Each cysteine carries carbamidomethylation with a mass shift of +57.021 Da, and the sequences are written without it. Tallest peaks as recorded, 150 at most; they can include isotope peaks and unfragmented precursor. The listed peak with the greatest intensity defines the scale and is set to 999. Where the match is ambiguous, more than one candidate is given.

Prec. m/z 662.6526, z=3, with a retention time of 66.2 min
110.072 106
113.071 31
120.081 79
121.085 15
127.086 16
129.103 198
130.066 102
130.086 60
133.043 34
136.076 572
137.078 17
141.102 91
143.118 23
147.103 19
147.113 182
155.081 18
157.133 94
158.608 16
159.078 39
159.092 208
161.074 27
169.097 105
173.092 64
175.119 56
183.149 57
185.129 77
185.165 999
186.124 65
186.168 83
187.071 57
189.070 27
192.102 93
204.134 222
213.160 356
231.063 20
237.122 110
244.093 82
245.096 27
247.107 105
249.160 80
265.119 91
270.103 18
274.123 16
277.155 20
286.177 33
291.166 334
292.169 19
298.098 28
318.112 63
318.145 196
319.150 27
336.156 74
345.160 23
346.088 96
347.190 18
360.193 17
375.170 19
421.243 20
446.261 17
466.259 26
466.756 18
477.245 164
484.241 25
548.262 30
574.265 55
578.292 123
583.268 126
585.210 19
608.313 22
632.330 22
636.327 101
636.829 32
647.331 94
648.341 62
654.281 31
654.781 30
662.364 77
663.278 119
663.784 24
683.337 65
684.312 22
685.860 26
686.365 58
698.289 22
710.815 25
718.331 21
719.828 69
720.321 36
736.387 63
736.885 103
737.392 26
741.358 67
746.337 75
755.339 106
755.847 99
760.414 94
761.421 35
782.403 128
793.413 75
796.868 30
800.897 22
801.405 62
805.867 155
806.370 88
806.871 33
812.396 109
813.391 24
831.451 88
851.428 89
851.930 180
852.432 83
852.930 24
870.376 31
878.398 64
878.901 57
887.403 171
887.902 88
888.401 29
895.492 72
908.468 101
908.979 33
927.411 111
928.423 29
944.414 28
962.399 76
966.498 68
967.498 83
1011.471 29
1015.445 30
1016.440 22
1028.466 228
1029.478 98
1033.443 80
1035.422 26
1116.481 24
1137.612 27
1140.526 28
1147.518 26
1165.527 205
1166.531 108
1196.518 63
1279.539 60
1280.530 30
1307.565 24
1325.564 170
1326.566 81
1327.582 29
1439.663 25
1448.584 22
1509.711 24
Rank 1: VLYTALCHTDAYTWSGK
Assignment confidence: 99%
PTMs: only the fixed ones
Theoretical neutral mass: 1984.9353 Da
Error: +0.3 ppm
Backbone bonds with an ion: 15 of 16
Taxon: Solanum lycopersicum
Peaks accounted for: 110.07: immonium H, 129.10: y_1-H2O, 130.09: y_1-NH3, 133.04: immonium C(cam), 136.08: immonium Y, 137.08: immonium Y 13C, 147.11: y_1, 155.08: TA-H2O internal, 157.13: AL-CO internal, 159.08: DA-CO internal, 159.09: immonium W, 173.09: TA internal, 185.13: AL internal, 185.17: a_2, 186.12: y_2-H2O, 186.17: a_2 13C, 187.07: DA internal, 204.13: y_2, 213.16: b_2, 237.12: YT-CO internal, 247.11: YT-H2O internal, 249.16: LY-CO internal, 265.12: YT internal, 270.10: CH-CO internal, 274.12: LC internal, 277.16: LY internal, 286.18: TAL internal, 291.17: y_3, 292.17: y_3 13C, 298.10: CH internal, 318.15: YTA-H2O internal, 319.15: YTA-H2O internal 13C, 336.16: YTA internal, 345.16: ALC internal, 477.25: y_4, 574.27: y_10-H2O++, 578.29: y_5, 583.27: y_10++, 654.28: y_11-H2O++, 654.78: y_11-H2O++ 13C, 710.82: y_12-H2O++, 719.83: y_12++, 741.36: y_6, 755.34: y_13++, 755.85: y_13++ 13C, 796.87: y_14-H2O++, 805.87: y_14++, 806.37: y_14++ 13C, 806.87: y_14++ 13C2, 812.40: y_7, 878.40: y_15-H2O++, 878.90: y_15-H2O++ 13C, 887.40: y_15++, 887.90: y_15++ 13C, 888.40: y_15++ 13C2, 927.41: y_8, 928.42: y_8 13C, 1028.47: y_9, 1029.48: y_9 13C, 1147.52: y_10-H2O, 1165.53: y_10, 1166.53: y_10 13C, 1325.56: y_11, 1326.57: y_11 13C, 1509.71: b_13

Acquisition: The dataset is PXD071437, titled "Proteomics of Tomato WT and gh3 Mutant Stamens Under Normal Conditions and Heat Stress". Sample species: Solanum lycopersicum. Sample conditions: strain: Micro-Tom; material: stamens from 10 mm floral buds. Digestion was done with trypsin. Instrument: Q Exactive.